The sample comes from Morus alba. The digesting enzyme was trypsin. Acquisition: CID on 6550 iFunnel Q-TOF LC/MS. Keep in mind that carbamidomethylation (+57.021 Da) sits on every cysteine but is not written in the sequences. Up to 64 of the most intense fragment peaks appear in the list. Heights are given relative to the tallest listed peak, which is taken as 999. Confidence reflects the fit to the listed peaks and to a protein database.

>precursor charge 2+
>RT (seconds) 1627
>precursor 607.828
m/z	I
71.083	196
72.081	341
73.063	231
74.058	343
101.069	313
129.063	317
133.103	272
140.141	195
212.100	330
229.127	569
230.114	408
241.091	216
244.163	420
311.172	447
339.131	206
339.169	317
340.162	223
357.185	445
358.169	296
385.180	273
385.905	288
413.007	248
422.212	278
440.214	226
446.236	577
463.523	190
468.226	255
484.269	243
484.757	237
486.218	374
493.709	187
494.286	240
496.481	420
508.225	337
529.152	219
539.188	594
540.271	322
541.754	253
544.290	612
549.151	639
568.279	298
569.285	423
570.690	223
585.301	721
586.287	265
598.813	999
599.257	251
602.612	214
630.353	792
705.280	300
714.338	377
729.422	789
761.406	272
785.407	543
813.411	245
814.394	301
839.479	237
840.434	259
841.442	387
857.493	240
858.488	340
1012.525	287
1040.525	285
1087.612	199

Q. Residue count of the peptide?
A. The peptide is 11 residues long.

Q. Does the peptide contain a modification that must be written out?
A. Negative.

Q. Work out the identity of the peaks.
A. y(5) = 630.35, y(6) +V = 729.42, y(7) +Q = 857.49, b(2) +GA = 129.06, b(3) +T = 230.11, b(4) +Q = 358.17, b(6) +QV = 585.30, b(7) +E = 714.34, b(8) +V = 813.41, b(10) +QV = 1040.53, y(7)-H2O = 839.48, y(8)-H2O++ = 484.27, y(8)-NH3++ = 484.76, b(3)-H2O = 212.10, b(4)-H2O = 340.16, b(5)-H2O = 468.23, b(6)-NH3 = 568.28, a(2) = 101.07, a(8) = 785.41, precursor-H2O++ = 598.81, imm V = 72.08, imm T = 74.06

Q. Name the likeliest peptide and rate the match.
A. GATQQVEVQVR
Est. probability: 99%
Also possible: n/a

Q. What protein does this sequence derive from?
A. aspartate--tRNA ligase (L484_014913, W9R9R3, Morus notabilis), residues 165 to 175.

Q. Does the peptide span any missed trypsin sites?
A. The peptide contains none.